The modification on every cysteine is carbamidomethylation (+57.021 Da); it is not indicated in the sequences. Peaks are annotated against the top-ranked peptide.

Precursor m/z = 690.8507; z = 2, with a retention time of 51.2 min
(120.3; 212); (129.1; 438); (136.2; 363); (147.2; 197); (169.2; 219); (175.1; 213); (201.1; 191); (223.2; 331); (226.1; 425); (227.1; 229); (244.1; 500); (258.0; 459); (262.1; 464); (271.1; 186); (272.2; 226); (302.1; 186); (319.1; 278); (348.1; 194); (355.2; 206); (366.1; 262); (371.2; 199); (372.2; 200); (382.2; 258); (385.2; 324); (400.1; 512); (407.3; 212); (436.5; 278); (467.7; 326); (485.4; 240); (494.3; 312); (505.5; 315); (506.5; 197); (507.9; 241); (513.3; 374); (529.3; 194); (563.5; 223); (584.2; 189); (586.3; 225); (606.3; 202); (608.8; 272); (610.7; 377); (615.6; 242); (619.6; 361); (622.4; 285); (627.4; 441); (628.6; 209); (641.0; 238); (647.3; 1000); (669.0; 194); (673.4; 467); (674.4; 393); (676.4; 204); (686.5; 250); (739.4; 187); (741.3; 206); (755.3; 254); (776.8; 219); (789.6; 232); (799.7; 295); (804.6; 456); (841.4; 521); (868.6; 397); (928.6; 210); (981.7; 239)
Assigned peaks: y1 +R at 175.1, y5 at 627.4, y6 +Q at 755.3, y7 +L at 868.6, y8 +L at 981.7, b3 +AAQ at 271.1, b4 +E at 400.1, b5 +L at 513.3, b4-H2O at 382.2, a4 at 372.2, a5 at 485.4, immonium F at 120.3
Proposed peptide: AAQELLQTM(+15.99)GFR
Confidence in the match: 99%
Alternative assignments: none in contention
Modified residues: oxidation on M9
Precursor error: +0.1 ppm
Bond coverage: 6 of 11
Protein match: 4-hydroxy-3-methylbut-2-en-1-yl diphosphate synthase (flavodoxin) (ispG, A0A2N9AUL0)
Species: Methylorubrum extorquens
Measured neutral mass: 1379.687 Da
Order not shown by the fragments: A1-Q3, T8-F11

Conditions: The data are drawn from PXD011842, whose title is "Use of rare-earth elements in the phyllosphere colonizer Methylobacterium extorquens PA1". Sampled organism(s): Methylorubrum extorquens PA1. Sample details: strain: PA1; material: bacterial cells. The sample was digested using trypsin. MS2 spectra: HCD, acquired on Orbitrap Fusion. Expect fragment mass errors of up to 0.5 m/z.